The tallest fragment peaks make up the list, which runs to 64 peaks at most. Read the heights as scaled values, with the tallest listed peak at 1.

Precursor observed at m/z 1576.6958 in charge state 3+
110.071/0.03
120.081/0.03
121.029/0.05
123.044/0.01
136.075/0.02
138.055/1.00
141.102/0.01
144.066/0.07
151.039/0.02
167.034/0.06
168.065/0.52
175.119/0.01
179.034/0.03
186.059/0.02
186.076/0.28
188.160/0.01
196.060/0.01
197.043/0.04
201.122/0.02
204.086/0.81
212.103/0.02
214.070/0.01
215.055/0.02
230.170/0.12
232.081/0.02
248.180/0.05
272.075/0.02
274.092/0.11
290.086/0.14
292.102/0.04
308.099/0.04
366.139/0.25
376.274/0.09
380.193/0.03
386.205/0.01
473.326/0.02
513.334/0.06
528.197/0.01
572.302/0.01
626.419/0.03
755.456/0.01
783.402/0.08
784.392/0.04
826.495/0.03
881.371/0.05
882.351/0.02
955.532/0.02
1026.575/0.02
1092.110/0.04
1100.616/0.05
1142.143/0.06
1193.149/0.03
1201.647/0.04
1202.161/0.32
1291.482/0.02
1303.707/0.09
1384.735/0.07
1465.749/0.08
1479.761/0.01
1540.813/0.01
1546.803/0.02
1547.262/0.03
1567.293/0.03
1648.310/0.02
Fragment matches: [(376.27, "y1 +K(tmt)"), (513.33, "y2 +H"), (626.42, "y3 +I"), (755.46, "y4 +E"), (826.50, "y5 +A"), (955.53, "y6 +E"), (1026.58, "y7 +A"), (138.06, "oxonium HexNAc fragment"), (144.07, "oxonium HexNAc fragment"), (168.07, "oxonium HexNAc-2H2O"), (186.08, "oxonium HexNAc-H2O"), (204.09, "oxonium HexNAc"), (274.09, "oxonium NeuAc-H2O"), (290.09, "oxonium NeuGc-H2O"), (292.10, "oxonium NeuAc"), (308.10, "oxonium NeuGc"), (366.14, "oxonium HexHexNAc"), (528.20, "oxonium Hex2HexNAc"), (1100.62, "Y0^2"), (1202.16, "Y1^2"), (1303.71, "Y2^2"), (1384.74, "Y3^2"), (1465.75, "Y4^2"), (1546.80, "Y5^2"), (380.19, "internal-EIH"), (110.07, "Imm-H"), (120.08, "Imm-F"), (230.17, "intact tag")]
Sequence: (tmt)-GLGFN(HexNAc4Hex5NeuAc1NeuGc2)LTELAEAEIHK(tmt)
Chance of being right: 90%
Chemical formula: C189[13C]8H317N29[15N]2O100 | Monoisotopic mass: 4727.0882 Da | Mass error: -4.8 ppm | Share of listed intensity explained: 81% | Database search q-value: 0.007

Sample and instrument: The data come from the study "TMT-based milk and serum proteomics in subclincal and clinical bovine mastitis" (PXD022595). The sample originates from Bos taurus. Sample details: material: serum. The peptides come from proteins digested with trypsin. The measurements were made on Q Exactive.